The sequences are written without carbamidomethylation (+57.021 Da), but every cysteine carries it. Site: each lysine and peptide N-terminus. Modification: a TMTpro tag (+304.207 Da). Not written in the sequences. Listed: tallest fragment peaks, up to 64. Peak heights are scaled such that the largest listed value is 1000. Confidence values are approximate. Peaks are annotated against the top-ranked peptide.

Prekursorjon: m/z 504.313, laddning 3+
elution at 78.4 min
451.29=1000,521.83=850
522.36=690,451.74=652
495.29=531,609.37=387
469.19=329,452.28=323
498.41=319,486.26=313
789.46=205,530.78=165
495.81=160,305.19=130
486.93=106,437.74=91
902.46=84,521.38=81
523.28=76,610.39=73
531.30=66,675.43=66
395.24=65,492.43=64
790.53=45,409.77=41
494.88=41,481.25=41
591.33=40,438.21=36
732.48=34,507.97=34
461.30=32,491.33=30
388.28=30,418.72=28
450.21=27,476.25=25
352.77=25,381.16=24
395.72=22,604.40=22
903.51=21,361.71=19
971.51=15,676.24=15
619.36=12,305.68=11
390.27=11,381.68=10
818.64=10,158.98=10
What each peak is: 451.29: y1 +K; 522.36: y2 +A; 609.37: y3 +S; 305.19: y3^2; 418.72: y6^2 +GGL; 491.33: b1 +W; 604.40: b2 +L; 675.43: b3 +A; 732.48: b4 +G; 789.46: b5 +G; 395.24: b5^2; 902.46: b6 +L; 451.74: b6^2; 495.29: b7^2 +S; 530.78: b8^2 +A; 591.33: y3-H2O; 352.77: y4-H2O^2; 409.77: y6-H2O^2; 486.26: b7-H2O^2; 521.83: b8-H2O^2; 498.41: p-H2O^3; 523.28: y2+i; 610.39: y3+i; 676.24: b3+i; 790.53: b5+i; 903.51: b6+i
ID: WLAGGLSAK (prob. 99%)
Formula: C58[13C]14H117N13[15N]4O17
Monoisotopic mass: 1509.9164 Da
Share of listed intensity explained: 78%
From protein: Sugar-binding protein (KY5_2806, A0A291Q8S0)
Position in protein: 313-321

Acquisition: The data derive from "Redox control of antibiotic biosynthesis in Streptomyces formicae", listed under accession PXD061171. Sample origin: Streptomyces formicae. The sample: material: whole-cell biomass; medium: SFM agar; time: 5 days growth. The proteins underwent trypsin digestion. Tandem mass spectra were obtained on Orbitrap Eclipse by means of CID fragmentation. Expect fragment mass errors of up to 0.5 m/z.